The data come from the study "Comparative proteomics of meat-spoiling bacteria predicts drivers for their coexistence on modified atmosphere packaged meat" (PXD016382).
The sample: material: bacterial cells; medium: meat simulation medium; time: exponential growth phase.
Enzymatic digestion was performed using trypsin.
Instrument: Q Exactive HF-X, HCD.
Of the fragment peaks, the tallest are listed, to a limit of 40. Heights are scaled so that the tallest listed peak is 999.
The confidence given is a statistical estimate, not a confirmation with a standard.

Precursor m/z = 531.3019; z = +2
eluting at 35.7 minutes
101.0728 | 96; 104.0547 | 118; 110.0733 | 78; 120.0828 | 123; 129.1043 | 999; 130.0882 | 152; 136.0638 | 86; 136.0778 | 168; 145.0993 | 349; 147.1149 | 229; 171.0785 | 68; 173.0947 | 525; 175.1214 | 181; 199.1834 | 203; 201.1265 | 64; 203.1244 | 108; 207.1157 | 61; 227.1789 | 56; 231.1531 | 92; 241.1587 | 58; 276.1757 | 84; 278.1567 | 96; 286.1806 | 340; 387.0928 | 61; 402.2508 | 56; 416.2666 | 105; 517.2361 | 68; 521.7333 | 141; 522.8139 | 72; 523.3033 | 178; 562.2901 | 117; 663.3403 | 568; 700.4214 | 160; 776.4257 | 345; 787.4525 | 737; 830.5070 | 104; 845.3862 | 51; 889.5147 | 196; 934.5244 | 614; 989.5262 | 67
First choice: TALITSDNVK
Assignment confidence: 0.99
Chemical formula: C45H80N12O17; Theoretical neutral mass: 1060.5764 Da; Mass error: +12.1 ppm; Matched intensity: 48%; From protein: Phosphoribosylformylglycinamidine cyclo-ligase (purM, A0A1D2LE39); Position in protein: 165-174; Taxon: Brochothrix thermosphacta; Neutral mass: 1060.589 Da; Residues whose order the peaks leave open: T1-A2, S6-V9
Fragment ions:
101.0728 | 96 (unknown); 104.0547 | 118 (unknown); 110.0733 | 78 (unknown); 120.0828 | 123 (unknown); 129.1043 | 999 (y1-H2O); 130.0882 | 152 (y1-NH3); 136.0638 | 86 (unknown); 136.0778 | 168 (unknown); 145.0993 | 349 (a2); 147.1149 | 229 (y1); 171.0785 | 68 (unknown); 173.0947 | 525 (b2); 175.1214 | 181 (unknown); 199.1834 | 203 (unknown); 201.1265 | 64 (unknown); 203.1244 | 108 (unknown); 207.1157 | 61 (unknown); 227.1789 | 56 (unknown); 231.1531 | 92 (unknown); 241.1587 | 58 (unknown); 276.1757 | 84 (unknown); 278.1567 | 96 (unknown); 286.1806 | 340 (b3); 387.0928 | 61 (unknown); 402.2508 | 56 (unknown); 416.2666 | 105 (unknown); 517.2361 | 68 (unknown); 521.7333 | 141 (unknown); 522.8139 | 72 (unknown); 523.3033 | 178 (unknown); 562.2901 | 117 (y5); 663.3403 | 568 (y6); 700.4214 | 160 (unknown); 776.4257 | 345 (y7); 787.4525 | 737 (unknown); 830.5070 | 104 (unknown); 845.3862 | 51 (unknown); 889.5147 | 196 (y8); 934.5244 | 614 (unknown); 989.5262 | 67 (unknown)
Likely co-fragmented peptide: KFSGNIALGR, 2+, precursor 531.82. Ions: 175.12 -> y1, 276.18 -> b2, 416.27 -> y4, 700.42 -> y7, 787.45 -> y8, 934.52 -> y9